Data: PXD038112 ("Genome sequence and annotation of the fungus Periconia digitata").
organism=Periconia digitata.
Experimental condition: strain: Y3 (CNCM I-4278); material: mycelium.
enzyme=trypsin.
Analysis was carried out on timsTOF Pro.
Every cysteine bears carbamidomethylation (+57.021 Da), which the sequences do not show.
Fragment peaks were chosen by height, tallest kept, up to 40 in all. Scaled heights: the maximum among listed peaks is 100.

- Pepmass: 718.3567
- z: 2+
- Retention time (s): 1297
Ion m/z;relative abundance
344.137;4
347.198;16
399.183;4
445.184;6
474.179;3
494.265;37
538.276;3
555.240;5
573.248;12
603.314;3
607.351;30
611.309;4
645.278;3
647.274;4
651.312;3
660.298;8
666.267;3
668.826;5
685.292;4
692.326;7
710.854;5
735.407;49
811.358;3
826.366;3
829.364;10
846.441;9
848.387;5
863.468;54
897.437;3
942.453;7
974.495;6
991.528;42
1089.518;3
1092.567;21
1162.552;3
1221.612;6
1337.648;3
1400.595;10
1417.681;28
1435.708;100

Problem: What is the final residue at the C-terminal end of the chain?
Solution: It is arginine (R).

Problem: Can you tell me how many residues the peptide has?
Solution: 12 residues long.

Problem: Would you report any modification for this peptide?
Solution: No modifications to list.

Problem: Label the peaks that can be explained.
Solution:
ion	m/z
y3 +ATR	347.198
y4 +F	494.265
y5 +L	607.351
y6 +Q	735.407
y7 +Q	863.468
y8 +Q	991.528
y9 +T	1092.567
y10 +E	1221.612
y10^2+	611.309
y11^2+ +D	668.826
b3 +VDE	344.137
b4 +T	445.184
b5 +Q	573.248
b7 +QQ	829.364
b8 +L	942.453
b9 +F	1089.518
y7-NH3	846.441
y8-NH3	974.495
y9-NH3^2+	538.276
y11-NH3^2+	660.298
b5-H2O	555.240
b7-H2O	811.358
precursor	1435.708
DETQ internal	474.179

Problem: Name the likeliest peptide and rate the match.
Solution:
* VDETQQQLFATR: 99%